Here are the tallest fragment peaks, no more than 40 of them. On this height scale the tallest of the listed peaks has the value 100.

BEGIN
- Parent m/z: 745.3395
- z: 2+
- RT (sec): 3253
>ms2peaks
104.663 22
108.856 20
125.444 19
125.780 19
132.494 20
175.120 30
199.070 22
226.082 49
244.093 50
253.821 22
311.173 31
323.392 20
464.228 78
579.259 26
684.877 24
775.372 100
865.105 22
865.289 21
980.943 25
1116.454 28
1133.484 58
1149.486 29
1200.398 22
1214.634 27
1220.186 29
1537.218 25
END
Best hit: ENINDEPVDMSAR
Estimated confidence: 99%
Monoisotopic mass: 1488.6515 Da; Error: +8.7 ppm; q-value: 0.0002; Organism: Homo sapiens; Neutral mass: 1488.664 Da; Residues the ladder does not order: E1-N2, N4-E6, P7-V8, M10-A12
What each peak is:
* 175.120 = y1
* 226.082 = b2-H2O
* 244.093 = b2
* 464.228 = y4
* 579.259 = y5
* 775.372 = y7
* 1116.454 = y10-NH3
* 1133.484 = y10

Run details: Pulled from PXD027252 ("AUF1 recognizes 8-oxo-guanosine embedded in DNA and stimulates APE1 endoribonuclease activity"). Species of origin: Homo sapiens. Experimental condition: treatment: bait: dsDNA with 8-oxo-riboG. The protein sample was treated with trypsin for digestion. Mass spectrometer Q Exactive, fragmentation HCD.